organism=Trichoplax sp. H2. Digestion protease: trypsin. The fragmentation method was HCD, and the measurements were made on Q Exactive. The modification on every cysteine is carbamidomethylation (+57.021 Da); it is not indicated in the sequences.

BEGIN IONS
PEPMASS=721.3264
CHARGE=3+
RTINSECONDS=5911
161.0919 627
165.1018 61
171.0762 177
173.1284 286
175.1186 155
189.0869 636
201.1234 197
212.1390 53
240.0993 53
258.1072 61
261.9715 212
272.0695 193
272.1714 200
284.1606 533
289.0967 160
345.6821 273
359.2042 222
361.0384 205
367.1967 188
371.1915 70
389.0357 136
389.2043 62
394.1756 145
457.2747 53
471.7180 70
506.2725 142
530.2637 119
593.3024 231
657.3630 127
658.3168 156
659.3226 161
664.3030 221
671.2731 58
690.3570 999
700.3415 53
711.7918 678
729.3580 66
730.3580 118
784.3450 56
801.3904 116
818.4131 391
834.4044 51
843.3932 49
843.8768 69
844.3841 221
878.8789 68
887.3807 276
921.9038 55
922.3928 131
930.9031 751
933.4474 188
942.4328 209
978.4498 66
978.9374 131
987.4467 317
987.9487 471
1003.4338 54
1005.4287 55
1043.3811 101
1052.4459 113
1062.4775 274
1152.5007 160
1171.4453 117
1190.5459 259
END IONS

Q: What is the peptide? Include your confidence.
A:
1) TSLSSTEEHQEDQPSFSPR, probability 0.99

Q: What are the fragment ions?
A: y1 = 175.12 | y2 = 272.17 | y3 = 359.20 | y4 = 506.27 | y5 = 593.30 | y6 = 690.36 | y6^2 = 345.68 | y7 = 818.41 | y8 = 933.45 | y9 = 1062.48 | y10 = 1190.55 | y11^2 = 664.30 | y14^2 = 843.88 | y15^2 = 887.38 | y16^2 = 930.90 | y17^2 = 987.45 | b2 = 189.09 | b4 = 389.20 | y7-NH3 = 801.39 | y13-H2O^2 = 784.35 | y15-NH3^2 = 878.88 | y16-H2O^2 = 921.90 | y16-NH3^2 = 922.39 | y17-H2O^2 = 978.45 | y17-NH3^2 = 978.94 | b2-H2O = 171.08 | b3-H2O = 284.16 | b4-H2O = 371.19 | a2 = 161.09 | internal SL-CO = 173.13 | internal SL = 201.12 | internal QE-H2O = 240.10 | internal QE = 258.11 | y17^2 M+1 = 987.95
Probably mixed in: QCFCNAGAYGYK [z=2] - b2 = 289.10 | y3 = 367.20 | y4 = 530.26 | y6 = 658.32 | y7 = 729.36 | y9 = 1003.43